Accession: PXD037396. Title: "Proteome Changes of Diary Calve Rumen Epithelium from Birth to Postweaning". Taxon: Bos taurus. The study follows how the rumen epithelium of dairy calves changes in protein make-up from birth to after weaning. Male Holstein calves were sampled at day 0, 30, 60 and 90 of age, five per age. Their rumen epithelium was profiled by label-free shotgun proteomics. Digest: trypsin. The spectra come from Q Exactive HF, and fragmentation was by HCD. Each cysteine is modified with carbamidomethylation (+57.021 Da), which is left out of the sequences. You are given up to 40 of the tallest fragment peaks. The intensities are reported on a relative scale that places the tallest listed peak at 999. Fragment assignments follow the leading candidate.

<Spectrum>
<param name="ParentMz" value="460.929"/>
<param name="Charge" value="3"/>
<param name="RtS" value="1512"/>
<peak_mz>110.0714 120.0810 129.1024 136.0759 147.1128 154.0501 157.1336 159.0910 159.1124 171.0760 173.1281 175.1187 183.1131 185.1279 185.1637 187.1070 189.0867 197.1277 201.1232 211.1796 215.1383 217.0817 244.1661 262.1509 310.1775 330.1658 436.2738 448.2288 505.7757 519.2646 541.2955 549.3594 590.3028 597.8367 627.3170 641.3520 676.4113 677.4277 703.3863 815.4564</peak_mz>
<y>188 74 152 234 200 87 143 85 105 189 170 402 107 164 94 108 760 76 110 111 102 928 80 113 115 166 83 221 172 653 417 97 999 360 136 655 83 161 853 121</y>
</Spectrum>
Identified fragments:
  175.1187 y1 +R
  262.1509 y2 +S
  627.3170 y6
  505.7757 y9^2 +NLR
  541.2955 y10^2 +A
  597.8367 y11^2 +L
  641.3520 y12^2 +S
  187.1070 b2 +VS
  159.1124 a2
What it could be:
* VSLANLRPNPGSR 99%
Modified residues: none; Formula: C58H101N21O18; Intensity explained: 24%; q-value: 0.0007; Order not shown by the fragments: N5-R7, P8-G11
Further peaks fit a co-eluting peptide: SELAAWSR (2+, m/z 460.23): b2 217.0817, b3 330.1658, y3 448.2288, y4 519.2646, y5 590.3028, y6 703.3863